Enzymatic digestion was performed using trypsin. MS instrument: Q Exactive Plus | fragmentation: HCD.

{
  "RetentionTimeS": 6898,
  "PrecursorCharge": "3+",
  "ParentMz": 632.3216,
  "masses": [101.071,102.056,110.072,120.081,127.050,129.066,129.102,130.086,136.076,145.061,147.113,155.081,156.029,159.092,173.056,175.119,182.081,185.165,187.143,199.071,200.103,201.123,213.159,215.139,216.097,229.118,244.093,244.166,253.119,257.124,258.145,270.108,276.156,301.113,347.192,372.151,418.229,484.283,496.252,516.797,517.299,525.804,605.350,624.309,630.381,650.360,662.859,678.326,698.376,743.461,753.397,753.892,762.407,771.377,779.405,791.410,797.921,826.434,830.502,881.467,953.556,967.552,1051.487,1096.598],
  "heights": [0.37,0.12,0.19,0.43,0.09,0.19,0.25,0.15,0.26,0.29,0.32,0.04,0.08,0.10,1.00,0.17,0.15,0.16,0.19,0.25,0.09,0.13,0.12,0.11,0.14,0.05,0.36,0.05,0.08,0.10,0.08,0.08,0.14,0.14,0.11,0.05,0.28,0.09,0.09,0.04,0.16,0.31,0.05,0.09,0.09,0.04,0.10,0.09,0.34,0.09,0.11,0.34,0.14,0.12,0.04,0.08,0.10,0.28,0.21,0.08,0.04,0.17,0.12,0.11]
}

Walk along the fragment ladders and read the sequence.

Precursor: m/z 632.3216; charge: 3+; neutral mass: 1893.943 Da.

y ions read from the C-terminal end; the starting point is water plus a proton (19.018):
y1 147.113: +128.095 = K
y2 276.156: +129.043 = E
y3 347.192: +71.036 = A
y4 418.229: +71.037 = A
y5 517.299: +99.070 = V
y6 630.381: +113.082 = L/I
y7 743.461: +113.080 = L/I
y8 830.502: +87.041 = S
y9 967.552: +137.050 = H
y10 1096.598: +129.046 = E
Remainder from the last y ion to MH+: 798.35 = an unread stretch

b fragments, read from the N-terminus, starting with one proton (1.007):
b2 173.056: +172.049 = a gap consistent with D + G
b3 244.093: +71.037 = A
b4 301.113: +57.020 = G
b5 372.151: +71.038 = A

Given the precursor mass, the b ion at 372.151 and the y ion at 1096.598 break bonds that are 427.21 apart: an unread stretch

Putting the steps together: <172.049>AGA<427.21>EHSLLVAAEK. This is not a full sequence. Any L could be I.

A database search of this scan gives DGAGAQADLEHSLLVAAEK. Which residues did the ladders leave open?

DG weighs 172.048, for the gap of 172.049.
QADL weighs 427.207, for the gap of 427.21.
Calculated mass 1893.943 Da; observed 1893.943 Da.

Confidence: firm
Explained peaks:
101.071	imm Q
102.056	imm E
110.072	imm H
129.066	internal GA
129.102	y1-H2O
130.086	y1-NH3
145.061	a2
147.113	y1
173.056	b2
185.165	internal LV-CO
200.103	internal AQ
201.123	internal SL
213.159	internal LV
216.097	a3
229.118	internal DL
244.093	b3
257.124	internal GAQ
258.145	y2-H2O
276.156	y2
301.113	b4
347.192	y3
372.151	b5
418.229	y4
484.283	y9^2
517.299	y5
605.350	y11^2
630.381	y6
662.859	y12^2
698.376	y13^2
743.461	y7
753.397	y14-H2O^2
753.892	y14-NH3^2
762.407	y14^2
797.921	y15^2
826.434	y16^2
830.502	y8
881.467	y18-H2O^2
967.552	y9
1096.598	y10